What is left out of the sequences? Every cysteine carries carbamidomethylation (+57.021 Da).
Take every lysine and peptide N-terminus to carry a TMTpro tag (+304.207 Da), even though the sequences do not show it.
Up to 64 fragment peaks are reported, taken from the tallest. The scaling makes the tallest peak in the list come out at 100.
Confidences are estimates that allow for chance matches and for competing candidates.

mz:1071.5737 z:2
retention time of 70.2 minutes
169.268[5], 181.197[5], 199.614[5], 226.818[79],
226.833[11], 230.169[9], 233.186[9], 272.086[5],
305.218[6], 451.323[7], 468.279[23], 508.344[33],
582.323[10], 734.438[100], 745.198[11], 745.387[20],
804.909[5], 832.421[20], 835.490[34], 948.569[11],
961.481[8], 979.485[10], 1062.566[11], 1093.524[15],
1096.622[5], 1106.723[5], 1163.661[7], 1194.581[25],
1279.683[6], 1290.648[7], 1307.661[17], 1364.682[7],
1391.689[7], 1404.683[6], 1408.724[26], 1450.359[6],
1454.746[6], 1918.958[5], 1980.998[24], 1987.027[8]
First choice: YNYSFNTLTPEGK
Match confidence: very high
Mods: only the fixed ones
Error: +1.8 ppm
Backbone bonds with an ion: 11 of 12
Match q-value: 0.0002
Observed mass: 2141.133 Da
Stretches of unproven order: P10-E11
Fragment matches: y4 = 734.438, y5 = 835.490, y2 = 508.344, b9 = 1408.724, b7 = 1194.581, b1 = 468.279, b3 = 745.387, b4 = 832.421, b8 = 1307.661, b6 = 1093.524, y6 = 948.569, prec-H2O++ = 1062.566, b2 = 582.323, b5 = 979.485, b5-H2O = 961.481, b8-NH3 = 1290.648, b9-NH3 = 1391.689, y1 = 451.323, y8 = 1163.661, tag ion = 305.218

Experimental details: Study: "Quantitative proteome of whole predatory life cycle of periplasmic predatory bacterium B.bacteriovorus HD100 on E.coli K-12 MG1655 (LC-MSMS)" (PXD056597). Species sampled: Bdellovibrio bacteriovorus HD100. Conditions of this sample: strain: HD100 and K-12 MG1655; material: cell pellet; genotype: wild type; medium: Ca/HEPES buffer. Proteins were subjected to digestion with trypsin. The instrument was Orbitrap Fusion Lumos.